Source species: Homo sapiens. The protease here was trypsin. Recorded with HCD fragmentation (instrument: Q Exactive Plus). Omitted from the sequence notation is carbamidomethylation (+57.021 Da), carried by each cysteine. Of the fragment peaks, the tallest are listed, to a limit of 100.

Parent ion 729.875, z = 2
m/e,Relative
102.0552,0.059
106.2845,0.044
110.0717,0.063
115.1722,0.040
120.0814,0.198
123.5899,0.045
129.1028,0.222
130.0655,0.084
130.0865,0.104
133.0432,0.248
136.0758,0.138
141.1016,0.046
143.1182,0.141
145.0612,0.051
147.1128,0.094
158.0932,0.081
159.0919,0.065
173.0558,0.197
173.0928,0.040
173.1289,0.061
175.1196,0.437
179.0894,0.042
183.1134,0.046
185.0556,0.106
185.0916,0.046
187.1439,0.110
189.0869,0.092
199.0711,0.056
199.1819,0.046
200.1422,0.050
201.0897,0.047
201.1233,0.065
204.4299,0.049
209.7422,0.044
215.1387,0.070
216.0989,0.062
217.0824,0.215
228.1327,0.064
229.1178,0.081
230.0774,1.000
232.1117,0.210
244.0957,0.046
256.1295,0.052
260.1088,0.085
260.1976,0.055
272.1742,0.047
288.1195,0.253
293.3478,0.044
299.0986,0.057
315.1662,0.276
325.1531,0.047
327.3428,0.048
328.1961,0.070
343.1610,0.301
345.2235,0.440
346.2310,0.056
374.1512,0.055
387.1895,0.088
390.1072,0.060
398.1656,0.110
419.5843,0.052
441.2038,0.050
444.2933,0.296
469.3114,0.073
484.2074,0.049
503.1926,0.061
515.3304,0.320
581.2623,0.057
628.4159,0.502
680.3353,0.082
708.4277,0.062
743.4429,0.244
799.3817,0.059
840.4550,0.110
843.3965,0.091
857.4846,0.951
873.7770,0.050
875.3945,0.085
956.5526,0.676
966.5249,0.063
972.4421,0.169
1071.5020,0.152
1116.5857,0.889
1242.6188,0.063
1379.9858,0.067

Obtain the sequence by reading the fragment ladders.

At charge 2+, a precursor m/z of 729.875 gives a neutral mass of 1457.735 Da.

We read the y series from the C-terminus, starting from water plus a proton (19.018):
y1 175.1196: +156.1018 = R
y3 345.2235: +170.1039 = a gap that could be A + V, or G + L/I
y4 444.2933: +99.0698 = V
y5 515.3304: +71.0371 = A
y6 628.4159: +113.0855 = L/I
y7 743.4429: +115.0270 = D
y8 857.4846: +114.0417 = N
y9 956.5526: +99.0680 = V
y10 1116.5857: +160.0331 = C(+57.02)
Whole peptide (MH+) minus the last y ion: 342.16 = a gap of unknown composition

Starting from a proton (1.007), the b series reads from the N-terminus:
b2 173.0558: +172.0485 = a gap that could be D + G
b3 230.0774: +57.0216 = G
b4 343.1610: +113.0836 = L/I
b5 503.1926: +160.0316 = C(+57.02)

Putting the steps together: {172.0485}GLCVNDLAV{170.1039}R. This is not a full sequence. L stands for leucine or isoleucine, which have the same mass.

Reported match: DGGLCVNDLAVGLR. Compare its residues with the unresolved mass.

172.0485 = DG (calculated 172.048)
170.1039 = GL (calculated 170.106)
Calculated mass 1457.730 Da; observed 1457.735 Da.

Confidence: secure, 99%
Ion assignments:
ion	m/z
Imm-C(cam)	133.0432
a2	145.0612
y1-NH3	158.0932
b2	173.0558
y1	175.1196
int(DL-CO)	201.1233
int(GGL)	228.1327
int(DL)	229.1178
b3	230.0774
int(CV-CO)	232.1117
int(CV)	260.1088
a4	315.1662
b4-H2O	325.1531
y3-NH3	328.1961
b4	343.1610
y3	345.2235
int(CVN)	374.1512
y4	444.2933
b5	503.1926
y5	515.3304
y6	628.4159
y7	743.4429
y8-NH3	840.4550
y8	857.4846
y9	956.5526
y10	1116.5857